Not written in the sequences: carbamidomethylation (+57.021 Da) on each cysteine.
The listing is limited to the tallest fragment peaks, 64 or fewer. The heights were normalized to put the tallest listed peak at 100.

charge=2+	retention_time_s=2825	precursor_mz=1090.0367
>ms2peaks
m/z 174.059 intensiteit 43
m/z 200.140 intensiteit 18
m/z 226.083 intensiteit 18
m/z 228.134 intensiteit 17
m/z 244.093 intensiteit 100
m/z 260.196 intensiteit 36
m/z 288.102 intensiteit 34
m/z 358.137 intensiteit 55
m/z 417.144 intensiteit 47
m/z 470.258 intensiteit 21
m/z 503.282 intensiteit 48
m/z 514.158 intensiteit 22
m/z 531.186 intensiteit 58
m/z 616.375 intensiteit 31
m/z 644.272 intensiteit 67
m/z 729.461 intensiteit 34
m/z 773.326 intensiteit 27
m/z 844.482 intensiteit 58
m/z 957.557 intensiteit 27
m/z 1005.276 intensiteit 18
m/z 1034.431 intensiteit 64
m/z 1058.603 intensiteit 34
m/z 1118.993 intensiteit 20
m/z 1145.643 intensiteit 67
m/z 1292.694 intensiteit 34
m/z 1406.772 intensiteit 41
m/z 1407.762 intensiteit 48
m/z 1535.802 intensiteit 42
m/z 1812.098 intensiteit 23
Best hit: (ac)-MNENLENFSTIDLLNELK (near certain, 99%)
Mods: acetylation on the N-terminus
Chemical formula: C94H151N23O34S
Monoisotopic mass: 2178.0515 Da
Backbone bonds with an ion: 15 of 17
Order not fixed by the main ion series: N15-E16, L17-K18
Annotated peaks: b1 at 174.06 | internal-NL-CO at 200.14 | internal-NE-H2O at 226.08 | internal-NL at 228.13 | internal-NE at 244.09 | y2 at 260.20 | b2 at 288.10 | internal-NEN at 358.14 | b3 at 417.14 | internal-LLNE at 470.26 | y4 at 503.28 | b4-NH3 at 514.16 | b4 at 531.19 | y5 at 616.38 | b5 at 644.27 | y6 at 729.46 | b6 at 773.33 | y7 at 844.48 | y8 at 957.56 | b8 at 1034.43 | y9 at 1058.60 | y10 at 1145.64 | y11 at 1292.69 | y12 at 1406.77 | y13 at 1535.80

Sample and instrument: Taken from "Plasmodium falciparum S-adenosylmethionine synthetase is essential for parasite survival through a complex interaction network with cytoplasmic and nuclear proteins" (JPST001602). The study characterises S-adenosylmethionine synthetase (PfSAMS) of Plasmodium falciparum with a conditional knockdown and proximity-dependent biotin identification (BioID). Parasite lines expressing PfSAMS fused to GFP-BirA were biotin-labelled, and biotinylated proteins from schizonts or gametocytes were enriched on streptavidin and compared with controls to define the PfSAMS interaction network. The sample: organism: Plasmodium falciparum; strain: NF54; extract: streptavidin pull-down of biotinylated proteins; method: nanoLC-MS/MS Orbitrap Exploris 480 DDA positive mode. The sample was digested using trypsin. Frag. method: HCD.